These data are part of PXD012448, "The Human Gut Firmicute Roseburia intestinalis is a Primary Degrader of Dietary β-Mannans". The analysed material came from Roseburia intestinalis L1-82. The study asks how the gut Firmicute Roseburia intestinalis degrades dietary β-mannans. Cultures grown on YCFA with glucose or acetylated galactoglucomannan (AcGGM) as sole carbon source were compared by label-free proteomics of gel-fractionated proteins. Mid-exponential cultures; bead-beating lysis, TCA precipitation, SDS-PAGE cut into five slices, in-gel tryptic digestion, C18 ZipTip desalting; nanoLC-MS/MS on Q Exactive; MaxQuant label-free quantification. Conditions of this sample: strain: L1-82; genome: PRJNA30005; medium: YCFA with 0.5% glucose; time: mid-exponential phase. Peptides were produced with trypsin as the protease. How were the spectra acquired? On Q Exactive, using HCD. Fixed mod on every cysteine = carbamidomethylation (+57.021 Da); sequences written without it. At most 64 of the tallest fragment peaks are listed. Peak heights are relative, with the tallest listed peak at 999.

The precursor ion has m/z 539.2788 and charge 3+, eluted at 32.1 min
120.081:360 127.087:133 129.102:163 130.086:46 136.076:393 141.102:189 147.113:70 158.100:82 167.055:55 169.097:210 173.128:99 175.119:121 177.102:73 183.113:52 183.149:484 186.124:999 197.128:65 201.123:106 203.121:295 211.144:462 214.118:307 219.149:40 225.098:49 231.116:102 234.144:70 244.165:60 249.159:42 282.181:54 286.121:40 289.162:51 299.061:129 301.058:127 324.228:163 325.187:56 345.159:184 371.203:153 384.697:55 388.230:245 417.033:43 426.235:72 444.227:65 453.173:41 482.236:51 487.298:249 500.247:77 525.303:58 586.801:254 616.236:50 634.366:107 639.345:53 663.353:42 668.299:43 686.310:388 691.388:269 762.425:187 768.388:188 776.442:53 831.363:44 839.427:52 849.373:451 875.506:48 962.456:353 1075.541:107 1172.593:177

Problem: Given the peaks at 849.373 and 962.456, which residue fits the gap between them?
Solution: The gap is 113.083, which matches leucine or isoleucine (L/I), residue mass 113.084.

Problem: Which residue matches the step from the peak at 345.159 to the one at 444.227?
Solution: Peak-to-peak difference 99.068; matches valine (V), residue mass 99.068.

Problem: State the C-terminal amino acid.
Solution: Lysine (K).

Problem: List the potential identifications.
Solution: NVMVPLLYGEEHSK
P(correct): 0.99
Could also be: none

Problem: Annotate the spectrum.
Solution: {"129.10": "y1-H2O", "130.09": "y1-NH3", "136.08": "immonium Y", "147.11": "y1", "177.10": "y3-H2O 2+", "183.15": "int(PL-CO)", "186.12": "a2", "197.13": "int(VP)", "203.12": "int(VM-CO)", "211.14": "int(PL)", "214.12": "b2", "225.10": "int(HS)", "231.12": "int(VM)", "234.14": "y2", "324.23": "int(PLL)", "345.16": "b3", "371.20": "y3", "444.23": "b4", "453.17": "int(GEEH)", "482.24": "y4-H2O", "500.25": "y4", "586.80": "y10 2+", "668.30": "y6-H2O", "686.31": "y6", "831.36": "y7-H2O", "849.37": "y7", "962.46": "y8", "1075.54": "y9", "1172.59": "y10"}

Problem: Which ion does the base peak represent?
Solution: m/z 186.124 corresponds to a2, i.e. the first 2 residues (NV), charge 1+, minus CO.

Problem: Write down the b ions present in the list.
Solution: b2, b3 and b4.

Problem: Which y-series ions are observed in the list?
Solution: y1, y2, y3, y4, y6, y7, y8, y9 and y10.

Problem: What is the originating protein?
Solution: ABC transporter ATP-binding protein YknY (yknY_4, A0AAQ2Z7F8), residues 108 to 121; number of other genes with the same peptide: 1.